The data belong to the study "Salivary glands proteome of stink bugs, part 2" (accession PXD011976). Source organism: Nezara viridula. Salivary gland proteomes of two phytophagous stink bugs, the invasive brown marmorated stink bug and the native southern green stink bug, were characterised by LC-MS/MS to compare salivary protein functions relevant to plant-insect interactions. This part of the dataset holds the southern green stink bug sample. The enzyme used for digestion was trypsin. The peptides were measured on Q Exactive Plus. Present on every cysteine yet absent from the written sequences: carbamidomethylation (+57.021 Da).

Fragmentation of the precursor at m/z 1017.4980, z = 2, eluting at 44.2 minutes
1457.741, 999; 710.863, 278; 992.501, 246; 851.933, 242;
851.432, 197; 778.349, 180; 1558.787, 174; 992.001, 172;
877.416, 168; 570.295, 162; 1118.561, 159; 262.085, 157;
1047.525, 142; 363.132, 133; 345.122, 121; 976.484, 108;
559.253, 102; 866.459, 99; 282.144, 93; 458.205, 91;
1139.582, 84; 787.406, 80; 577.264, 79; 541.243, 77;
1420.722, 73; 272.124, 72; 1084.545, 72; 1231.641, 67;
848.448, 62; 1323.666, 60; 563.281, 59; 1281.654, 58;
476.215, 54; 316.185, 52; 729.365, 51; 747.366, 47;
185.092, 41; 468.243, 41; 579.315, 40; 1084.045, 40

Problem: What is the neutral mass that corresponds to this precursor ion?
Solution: 2032.981 Da. Working: subtract the proton mass 1.00728 from the m/z, then multiply by 2.

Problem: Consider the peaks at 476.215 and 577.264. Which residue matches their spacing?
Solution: gap=101.049; residue=threonine (T); residue mass=101.048

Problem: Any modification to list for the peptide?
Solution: No, there is none to report.

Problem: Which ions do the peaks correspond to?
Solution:
ion	m/z
b2	262.085
int(TLT)	316.185
b3-H2O	345.122
b3	363.132
b4-H2O	458.205
b4	476.215
b5-H2O	559.253
b5	577.264
y14++	729.365
y7	778.349
y8	877.416
y9	976.484
y10	1047.525
y11	1118.561
b11-H2O	1139.582
y12	1231.641
y14	1457.741
y15	1558.787

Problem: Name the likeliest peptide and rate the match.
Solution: TCTLTPELAAVVGQESMAR - 0.90

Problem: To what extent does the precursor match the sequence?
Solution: Compared with the calculated m/z (1017.5034), the error amounts to -5.3 ppm.

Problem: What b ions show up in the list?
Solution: b2, b3, b4 and b5.